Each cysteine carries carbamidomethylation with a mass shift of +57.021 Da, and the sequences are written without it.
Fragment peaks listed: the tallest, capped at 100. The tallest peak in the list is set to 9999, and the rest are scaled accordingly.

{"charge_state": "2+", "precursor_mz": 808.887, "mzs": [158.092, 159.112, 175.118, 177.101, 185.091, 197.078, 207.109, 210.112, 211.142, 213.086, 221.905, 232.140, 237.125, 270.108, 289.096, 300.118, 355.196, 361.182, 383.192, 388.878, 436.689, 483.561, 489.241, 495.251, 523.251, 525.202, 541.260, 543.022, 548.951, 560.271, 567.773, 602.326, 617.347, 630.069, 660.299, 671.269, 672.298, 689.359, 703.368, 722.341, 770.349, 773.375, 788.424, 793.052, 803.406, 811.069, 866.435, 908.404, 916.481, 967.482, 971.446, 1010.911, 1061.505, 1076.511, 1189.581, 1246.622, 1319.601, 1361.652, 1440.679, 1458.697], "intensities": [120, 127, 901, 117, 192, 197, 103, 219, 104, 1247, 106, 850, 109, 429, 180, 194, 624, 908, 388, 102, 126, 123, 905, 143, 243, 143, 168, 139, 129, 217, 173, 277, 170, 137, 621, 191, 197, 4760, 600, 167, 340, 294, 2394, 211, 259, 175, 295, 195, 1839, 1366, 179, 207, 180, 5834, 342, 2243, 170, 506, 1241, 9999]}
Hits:
- ASPDGLCQVSLQQ(+0.98)GR - 98%
Molecular formula: C65H109N21O25S; Matched intensity: 80%; Residues the ladder does not order: G5-L6
Explained peaks: 1458.697 (y13) | 1076.511 (y9) | 689.359 (y6) | 788.424 (y7) | 1246.622 (y11) | 916.481 (y8) | 213.086 (internal PD) | 1440.679 (y13-H2O) | 361.182 (y3) | 489.241 (y4) | 175.118 (y1) | 232.140 (y2) | 1361.652 (y12) | 270.108 (internal PDG) | 383.192 (internal PDGL) | 773.375 (y14²⁺) | 602.326 (y5) | 523.251 (b6-H2O) | 300.118 (internal SPD) | 185.091 (internal SP) | 289.096 (internal CQ) | 541.260 (b6) | 158.092 (y1-NH3)

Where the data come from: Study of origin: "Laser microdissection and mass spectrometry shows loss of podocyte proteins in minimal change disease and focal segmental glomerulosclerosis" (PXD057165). Sample species: Homo sapiens. Recorded for this sample: material: kidney glomeruli (laser-microdissected, FFPE biopsy); clinical group: membranous nephropathy. Peptides were generated by digestion with trypsin. Run on Q Exactive.